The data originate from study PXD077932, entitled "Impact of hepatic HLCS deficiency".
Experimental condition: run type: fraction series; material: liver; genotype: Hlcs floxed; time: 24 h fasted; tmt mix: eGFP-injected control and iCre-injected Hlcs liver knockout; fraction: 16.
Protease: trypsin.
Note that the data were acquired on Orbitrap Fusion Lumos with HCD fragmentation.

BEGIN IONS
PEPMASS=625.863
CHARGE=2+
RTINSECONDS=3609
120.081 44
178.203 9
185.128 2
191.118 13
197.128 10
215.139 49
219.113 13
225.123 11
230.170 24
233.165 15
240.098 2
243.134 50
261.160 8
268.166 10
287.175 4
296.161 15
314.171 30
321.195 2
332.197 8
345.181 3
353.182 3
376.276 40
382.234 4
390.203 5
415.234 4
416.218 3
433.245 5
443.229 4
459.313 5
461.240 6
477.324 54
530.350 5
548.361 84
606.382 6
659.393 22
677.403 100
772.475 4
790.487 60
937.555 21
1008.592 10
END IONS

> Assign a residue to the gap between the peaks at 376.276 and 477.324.
Measured gap 101.048 versus residue mass 101.048: a match to threonine (T).

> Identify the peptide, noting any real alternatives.
ELAFLEATK[+229.1629] [0.99]

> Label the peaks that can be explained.
* 376.276 = y1
* 477.324 = y2
* 548.361 = y3
* 677.403 = y4
* 790.487 = y5
* 937.555 = y6
* 1008.592 = y7
* 243.134 = b2
* 314.171 = b3
* 461.240 = b4
* 459.313 = y2-H2O
* 530.350 = y3-H2O
* 659.393 = y4-H2O
* 772.475 = y5-H2O
* 225.123 = b2-H2O
* 296.161 = b3-H2O
* 443.229 = b4-H2O
* 215.139 = a2
* 433.245 = a4
* 185.128 = LA internal
* 191.118 = AF-CO internal
* 219.113 = AF internal
* 233.165 = FL-CO internal
* 261.160 = FL internal
* 332.197 = LAF internal
* 390.203 = FLE internal
* 120.081 = imm. F
* 230.170 = cleaved tag

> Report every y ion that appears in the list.
y1, y2, y3, y4, y5, y6 and y7.